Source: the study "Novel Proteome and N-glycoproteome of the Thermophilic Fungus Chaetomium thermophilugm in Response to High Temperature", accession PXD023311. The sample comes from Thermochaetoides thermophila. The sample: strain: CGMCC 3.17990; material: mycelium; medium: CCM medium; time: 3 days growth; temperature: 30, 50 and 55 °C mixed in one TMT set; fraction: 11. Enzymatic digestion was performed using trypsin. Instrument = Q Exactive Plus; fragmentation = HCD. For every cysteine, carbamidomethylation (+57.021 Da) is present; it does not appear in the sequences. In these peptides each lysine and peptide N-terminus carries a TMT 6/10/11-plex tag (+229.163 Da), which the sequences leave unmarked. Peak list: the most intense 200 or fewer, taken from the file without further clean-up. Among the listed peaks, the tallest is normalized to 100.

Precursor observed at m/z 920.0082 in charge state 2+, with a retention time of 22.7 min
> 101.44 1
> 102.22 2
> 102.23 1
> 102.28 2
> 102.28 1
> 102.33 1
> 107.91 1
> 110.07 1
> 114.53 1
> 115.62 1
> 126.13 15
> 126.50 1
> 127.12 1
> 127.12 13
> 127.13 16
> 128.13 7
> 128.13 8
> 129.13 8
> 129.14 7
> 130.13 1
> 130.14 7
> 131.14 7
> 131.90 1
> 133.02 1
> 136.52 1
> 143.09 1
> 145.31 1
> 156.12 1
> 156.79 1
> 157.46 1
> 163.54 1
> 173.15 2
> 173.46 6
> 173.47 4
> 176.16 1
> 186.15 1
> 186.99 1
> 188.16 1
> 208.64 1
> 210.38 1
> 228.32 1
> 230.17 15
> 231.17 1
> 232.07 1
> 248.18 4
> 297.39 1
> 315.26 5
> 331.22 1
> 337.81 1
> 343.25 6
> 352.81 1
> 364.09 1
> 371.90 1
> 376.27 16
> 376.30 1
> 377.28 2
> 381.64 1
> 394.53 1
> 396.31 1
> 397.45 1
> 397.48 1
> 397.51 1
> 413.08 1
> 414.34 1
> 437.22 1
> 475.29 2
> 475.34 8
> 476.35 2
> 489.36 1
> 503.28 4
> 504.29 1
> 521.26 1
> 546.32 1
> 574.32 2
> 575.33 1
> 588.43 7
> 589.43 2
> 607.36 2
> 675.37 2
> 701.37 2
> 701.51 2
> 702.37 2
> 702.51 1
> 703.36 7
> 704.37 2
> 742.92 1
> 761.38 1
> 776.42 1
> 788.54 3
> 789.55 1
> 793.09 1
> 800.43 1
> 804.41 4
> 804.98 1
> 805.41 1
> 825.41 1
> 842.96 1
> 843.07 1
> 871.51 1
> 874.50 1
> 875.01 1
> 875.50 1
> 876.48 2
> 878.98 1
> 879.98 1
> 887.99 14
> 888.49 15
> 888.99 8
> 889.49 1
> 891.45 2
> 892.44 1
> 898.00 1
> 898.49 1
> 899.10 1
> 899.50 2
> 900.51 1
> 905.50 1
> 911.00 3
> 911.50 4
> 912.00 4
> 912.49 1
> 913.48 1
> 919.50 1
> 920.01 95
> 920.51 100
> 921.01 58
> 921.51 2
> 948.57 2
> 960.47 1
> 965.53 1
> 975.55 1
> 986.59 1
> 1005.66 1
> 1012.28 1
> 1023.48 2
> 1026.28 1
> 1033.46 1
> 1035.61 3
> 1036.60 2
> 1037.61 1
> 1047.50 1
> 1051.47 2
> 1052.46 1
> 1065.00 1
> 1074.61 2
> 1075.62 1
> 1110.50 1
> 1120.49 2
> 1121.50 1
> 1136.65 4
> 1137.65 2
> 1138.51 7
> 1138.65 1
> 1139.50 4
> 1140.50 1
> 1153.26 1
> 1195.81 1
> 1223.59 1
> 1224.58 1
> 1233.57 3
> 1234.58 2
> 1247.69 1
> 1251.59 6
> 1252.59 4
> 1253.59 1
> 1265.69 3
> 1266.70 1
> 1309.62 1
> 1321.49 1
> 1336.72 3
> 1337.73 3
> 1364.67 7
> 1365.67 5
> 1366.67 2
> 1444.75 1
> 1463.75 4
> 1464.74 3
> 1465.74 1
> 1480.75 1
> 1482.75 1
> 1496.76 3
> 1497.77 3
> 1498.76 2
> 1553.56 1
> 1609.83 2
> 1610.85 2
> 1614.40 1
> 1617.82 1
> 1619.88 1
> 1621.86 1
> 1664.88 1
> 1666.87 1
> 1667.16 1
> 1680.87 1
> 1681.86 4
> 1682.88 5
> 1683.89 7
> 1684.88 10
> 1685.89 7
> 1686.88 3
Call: LCAETSCSIIVK (firm, 99%)
Formula: C73[13C]8H141N17[15N]2O24S2 | Monoisotopic mass: 1838.0047 Da | Error: -1.6 ppm | Explained intensity: 76% | Bonds covered: 11 of 11 | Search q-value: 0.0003 | From protein: Endonuclease (CTHT_0069470, G0SHB9) | Position in protein: 326-337 | Measured neutral mass: 1838.002 Da
Interpreted peaks: tag reporter 126.13, tag reporter 127.12, tag reporter 127.12, tag reporter 127.13, tag reporter 128.13, tag reporter 128.13, tag reporter 129.13, tag reporter 129.14, tag reporter 130.13, tag reporter 130.14, tag reporter 131.14, whole tag 230.17, whole tag+i 231.17, int(CA) 232.07, a1 315.26, b1 343.25, y1 376.27, y1+i 377.28, a2 475.29, y2 475.34, y2+i 476.35, b2 503.28, b2+i 504.29, a3 546.32, b3 574.32, b3+i 575.33, y3 588.43, y3+i 589.43, a4 675.37, y4 701.51, y4+i 702.51, b4 703.36, b4+i 704.37, a5 776.42, y5 788.54, y5+i 789.55, b5 804.41, b5+i 805.41, b6 891.45, b6+i 892.44, p-H2O^2 911.00, p-NH3^2 911.50, p-NH3^2+i 912.00, p^2 920.01, p^2+i 920.51, p^2+2i 921.01, p^2+3i 921.51, y6 948.57, a7 1023.48, b7-H2O 1033.46, y7 1035.61, y7+i 1036.60, y7+2i 1037.61, b7 1051.47, a8 1110.50, b8-H2O 1120.49, b8-H2O+i 1121.50, y8 1136.65, y8+i 1137.65, b8 1138.51, y8+2i 1138.65, b8+i 1139.50, b8+2i 1140.50, a9 1223.59, b9-H2O 1233.57, b9-H2O+i 1234.58, y9-H2O 1247.69, b9 1251.59, b9+i 1252.59, b9+2i 1253.59, y9 1265.69, y9+i 1266.70, y10 1336.72, y10+i 1337.73, b10 1364.67, b10+i 1365.67, b10+2i 1366.67, b11 1463.75, y11 1496.76, y11+i 1497.77, y11+2i 1498.76
Looks chimeric with: TSPADVVM[Oxidation]WSGSK [z=2] - y4 607.36, b5 701.37, b6 800.43, b7 899.50